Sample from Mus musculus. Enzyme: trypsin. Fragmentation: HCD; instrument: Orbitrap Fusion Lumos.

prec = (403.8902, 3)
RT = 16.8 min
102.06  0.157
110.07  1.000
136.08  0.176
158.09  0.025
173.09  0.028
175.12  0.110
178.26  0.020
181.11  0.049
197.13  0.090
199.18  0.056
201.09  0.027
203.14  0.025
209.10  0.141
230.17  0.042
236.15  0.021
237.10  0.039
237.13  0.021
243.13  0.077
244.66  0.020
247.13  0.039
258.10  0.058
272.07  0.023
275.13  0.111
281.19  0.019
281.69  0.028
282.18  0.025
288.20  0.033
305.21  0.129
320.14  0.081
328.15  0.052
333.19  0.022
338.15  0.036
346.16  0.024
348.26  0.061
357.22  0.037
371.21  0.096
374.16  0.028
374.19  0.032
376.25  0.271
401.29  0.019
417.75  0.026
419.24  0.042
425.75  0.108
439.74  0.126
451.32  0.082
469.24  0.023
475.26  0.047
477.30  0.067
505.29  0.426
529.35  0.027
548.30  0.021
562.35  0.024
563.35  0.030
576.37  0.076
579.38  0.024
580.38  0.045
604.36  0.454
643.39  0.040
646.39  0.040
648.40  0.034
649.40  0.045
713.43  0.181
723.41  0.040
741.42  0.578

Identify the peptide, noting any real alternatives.
[TMTpro]-AEVHHAEL - 99%

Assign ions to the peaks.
{"y4": 469.24, "b1": 376.25, "b2": 505.29, "b3": 604.36, "b4": 741.42, "b4^2+": 371.21, "b5^2+": 439.74, "b6^2+": 475.26, "y2-H2O": 243.13, "b4-H2O": 723.41, "a1": 348.26, "a2": 477.30, "a3": 576.37, "a4": 713.43, "int(AE-CO)": 173.09, "int(HA-CO)": 181.11, "int(AE)": 201.09, "int(HA)": 209.10, "int(VH)": 237.13, "int(HH-CO)": 247.13, "int(HH)": 275.13, "int(HAE-H2O)": 320.14, "int(HAE)": 338.15, "int(HHA)": 346.16, "int(VHH)": 374.19, "imm(E)": 102.06, "imm(H)": 110.07, "cleaved tag": 305.21}

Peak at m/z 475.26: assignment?
The peak at m/z 475.26 is b6^2+: the first 6 residues (AEVHHA), charge 2+.

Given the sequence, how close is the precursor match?
The error is +1.1 ppm, given a calculated m/z of 403.8898.

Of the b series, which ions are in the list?
b1, b2, b3, b4, b5 and b6.